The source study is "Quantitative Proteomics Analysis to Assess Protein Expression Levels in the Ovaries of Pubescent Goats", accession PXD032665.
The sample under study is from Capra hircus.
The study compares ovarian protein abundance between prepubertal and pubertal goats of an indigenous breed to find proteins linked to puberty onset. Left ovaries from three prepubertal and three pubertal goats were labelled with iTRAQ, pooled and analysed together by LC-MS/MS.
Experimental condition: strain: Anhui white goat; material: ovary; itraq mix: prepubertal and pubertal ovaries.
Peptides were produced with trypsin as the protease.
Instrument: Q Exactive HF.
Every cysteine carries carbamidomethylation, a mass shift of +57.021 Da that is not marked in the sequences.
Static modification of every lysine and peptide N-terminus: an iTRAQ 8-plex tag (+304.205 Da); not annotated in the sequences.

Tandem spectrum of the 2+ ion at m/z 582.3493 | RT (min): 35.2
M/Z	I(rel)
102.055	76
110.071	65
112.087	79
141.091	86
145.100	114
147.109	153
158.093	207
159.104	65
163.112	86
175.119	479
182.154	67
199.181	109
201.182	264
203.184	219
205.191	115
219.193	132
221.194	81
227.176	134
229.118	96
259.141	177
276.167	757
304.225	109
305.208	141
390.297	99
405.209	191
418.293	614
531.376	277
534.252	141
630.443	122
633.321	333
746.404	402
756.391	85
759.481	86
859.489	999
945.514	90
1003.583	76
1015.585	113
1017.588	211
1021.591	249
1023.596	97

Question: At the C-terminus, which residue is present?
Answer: Arginine [R].

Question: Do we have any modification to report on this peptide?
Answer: Negative.

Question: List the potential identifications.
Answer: LIVEETR (0.99)

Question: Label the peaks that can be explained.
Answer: 276.167 y2; 418.293 b1; 175.119 y1; 746.404 y6; 633.321 y5; 531.376 b2; 158.093 y1-NH3; 405.209 y3; 259.141 y2-NH3; 534.252 y4; 630.443 b3; 390.297 a1; 229.118 int. VE; 759.481 b4; 112.087 Imm-R-NH3; 102.055 Imm-E

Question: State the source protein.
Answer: Rac/Cdc42 guanine nucleotide exchange factor 6 (ARHGEF6, A0A452DK22), residues 720 to 726.

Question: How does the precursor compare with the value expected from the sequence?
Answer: Compared with the calculated m/z (582.3505), the error amounts to -2.1 ppm.

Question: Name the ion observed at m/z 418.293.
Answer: The peak at m/z 418.293 comes from b1, that is, the first residue (L), charge 1+.

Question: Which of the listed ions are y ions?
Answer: y1, y2, y3, y4, y5 and y6.